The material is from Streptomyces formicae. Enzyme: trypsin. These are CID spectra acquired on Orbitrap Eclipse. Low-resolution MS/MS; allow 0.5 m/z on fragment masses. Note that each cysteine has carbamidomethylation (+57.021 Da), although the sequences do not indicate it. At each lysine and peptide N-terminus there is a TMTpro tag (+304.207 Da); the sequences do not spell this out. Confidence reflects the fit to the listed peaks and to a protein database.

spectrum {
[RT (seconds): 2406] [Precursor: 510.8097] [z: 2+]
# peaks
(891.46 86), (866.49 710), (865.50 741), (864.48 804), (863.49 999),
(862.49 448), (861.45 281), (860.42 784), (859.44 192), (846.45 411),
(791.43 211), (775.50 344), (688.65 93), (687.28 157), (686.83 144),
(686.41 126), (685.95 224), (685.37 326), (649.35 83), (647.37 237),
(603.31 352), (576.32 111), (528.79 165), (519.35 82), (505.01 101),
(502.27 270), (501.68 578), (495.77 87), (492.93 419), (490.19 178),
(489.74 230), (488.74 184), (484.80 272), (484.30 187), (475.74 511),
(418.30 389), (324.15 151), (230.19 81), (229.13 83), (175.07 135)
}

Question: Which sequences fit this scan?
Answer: LTGAQAR
ID confidence: 99%

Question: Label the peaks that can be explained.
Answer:
- y1, 175.07
- y2-NH3, 229.13
- b1, 418.30
- y5-H2O, 484.30
- p-H2O++, 501.68
- y5, 502.27
- b2, 519.35
- b3, 576.32
- y6, 603.31
- b4, 647.37
- b5, 775.50
- b6, 846.45

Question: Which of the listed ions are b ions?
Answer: b1, b2, b3, b4, b5 and b6.

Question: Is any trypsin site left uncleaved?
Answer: It has none.